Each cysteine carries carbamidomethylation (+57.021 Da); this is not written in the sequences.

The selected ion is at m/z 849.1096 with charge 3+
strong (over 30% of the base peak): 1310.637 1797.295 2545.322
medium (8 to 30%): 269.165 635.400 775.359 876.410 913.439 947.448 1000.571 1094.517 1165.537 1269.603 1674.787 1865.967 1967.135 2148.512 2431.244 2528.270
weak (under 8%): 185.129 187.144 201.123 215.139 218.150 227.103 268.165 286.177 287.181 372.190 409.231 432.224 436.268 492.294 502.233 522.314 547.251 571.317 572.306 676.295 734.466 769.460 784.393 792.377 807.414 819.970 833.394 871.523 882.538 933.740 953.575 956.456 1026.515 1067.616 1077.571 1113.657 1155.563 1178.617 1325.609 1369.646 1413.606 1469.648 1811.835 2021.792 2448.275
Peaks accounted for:
409.231,y(3)
436.268,y(7)(2+)
522.314,y(4)
635.400,y(5)
734.466,y(6)
784.393,b(6)
871.523,y(7)
913.439,b(7)
947.448,b(15)-NH3(2+)
1000.571,y(8)
1026.515,b(8)
1113.657,y(9)
1155.563,b(9)
1269.603,b(10)
1674.787,b(13)
1811.835,b(14)
2545.322,parent
Peptide: RLQEQEELENYIEHVLLHRP
Probability correct: 99%
Modifications: none
Molecular formula: C112H177N33O35
Calculated mass: 2544.3085 Da
Error: -0.6 ppm
Explained intensity: 39%
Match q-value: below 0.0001
Source protein: Neurosecretory protein VGF (Vgf, P20156)
Species: Rattus norvegicus
Order not fixed by the main ion series: R1-E6, H18-P20
Probable second peptide in the scan: AGVGSCAFATVEDYLH/2 at m/z 848.89, with b(5) 372.190, y(3) 432.224, y(4) 547.251, y(5) 676.295, y(6) 775.359, y(7) 876.410, y(9) 1094.517

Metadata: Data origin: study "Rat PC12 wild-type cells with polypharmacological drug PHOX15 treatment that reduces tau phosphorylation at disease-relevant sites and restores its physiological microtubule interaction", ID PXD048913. The biological source of the sample is Rattus norvegicus. Protease for the digest: trypsin. The data come from Q Exactive.